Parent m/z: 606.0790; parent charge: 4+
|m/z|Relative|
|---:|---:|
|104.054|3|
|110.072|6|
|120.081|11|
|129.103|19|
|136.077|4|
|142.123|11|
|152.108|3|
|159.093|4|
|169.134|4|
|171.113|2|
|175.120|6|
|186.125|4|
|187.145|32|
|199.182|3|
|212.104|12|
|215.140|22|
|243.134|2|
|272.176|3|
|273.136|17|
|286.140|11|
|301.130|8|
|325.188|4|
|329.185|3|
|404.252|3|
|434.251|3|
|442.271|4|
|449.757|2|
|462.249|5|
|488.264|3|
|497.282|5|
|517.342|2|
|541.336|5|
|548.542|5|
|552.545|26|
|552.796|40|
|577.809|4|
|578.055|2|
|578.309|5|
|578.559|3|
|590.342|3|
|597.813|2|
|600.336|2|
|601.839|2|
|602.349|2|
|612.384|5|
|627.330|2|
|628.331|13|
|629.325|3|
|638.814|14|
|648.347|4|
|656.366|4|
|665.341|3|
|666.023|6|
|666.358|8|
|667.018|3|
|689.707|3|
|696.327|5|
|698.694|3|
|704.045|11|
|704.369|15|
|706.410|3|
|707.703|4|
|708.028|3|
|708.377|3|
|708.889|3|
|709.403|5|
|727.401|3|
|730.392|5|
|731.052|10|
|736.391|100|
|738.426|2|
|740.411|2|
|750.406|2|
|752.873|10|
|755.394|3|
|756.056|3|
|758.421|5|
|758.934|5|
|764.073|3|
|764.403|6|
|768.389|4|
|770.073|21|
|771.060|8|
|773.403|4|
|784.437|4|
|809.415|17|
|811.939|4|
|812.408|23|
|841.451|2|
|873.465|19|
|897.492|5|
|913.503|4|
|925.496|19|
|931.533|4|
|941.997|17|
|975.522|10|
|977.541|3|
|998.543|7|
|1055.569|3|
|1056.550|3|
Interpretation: ITPNIHKLLDNLRDTMYHAR
Probability correct: 0.99
Mods: none; Formula: C106H173N33O30S; Bond coverage: 11 of 19; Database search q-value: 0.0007; Observed mass: 2420.287 Da
Peak identities: [(104.054, "immonium M"), (110.072, "immonium H"), (136.077, "immonium Y"), (175.120, "y1"), (187.145, "a2"), (215.140, "b2"), (325.188, "int(PNI)"), (462.249, "int(PNIH)"), (552.545, "y18 4+"), (552.796, "y18 4+ iso1"), (577.809, "y19 4+"), (578.055, "y19 4+ iso1"), (578.309, "y19 4+ iso2"), (578.559, "y19 4+ iso3"), (590.342, "int(PNIHK)"), (628.331, "y15 3+"), (638.814, "y10 2+"), (666.023, "y16 3+"), (666.358, "y16 3+ iso1"), (696.327, "y11 2+"), (704.045, "y17 3+"), (736.391, "y18 3+"), (752.873, "y12 2+"), (770.073, "y19 3+"), (809.415, "y13 2+"), (873.465, "y14 2+"), (941.997, "y15 2+"), (998.543, "y16 2+"), (1055.569, "y17 2+")]

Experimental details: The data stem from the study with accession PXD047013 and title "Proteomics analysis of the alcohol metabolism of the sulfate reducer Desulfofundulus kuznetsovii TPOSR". Biological source: Desulfofundulus sp. TPOSR. Protease: trypsin. Which instrument and fragmentation? Orbitrap Exploris 480 and HCD.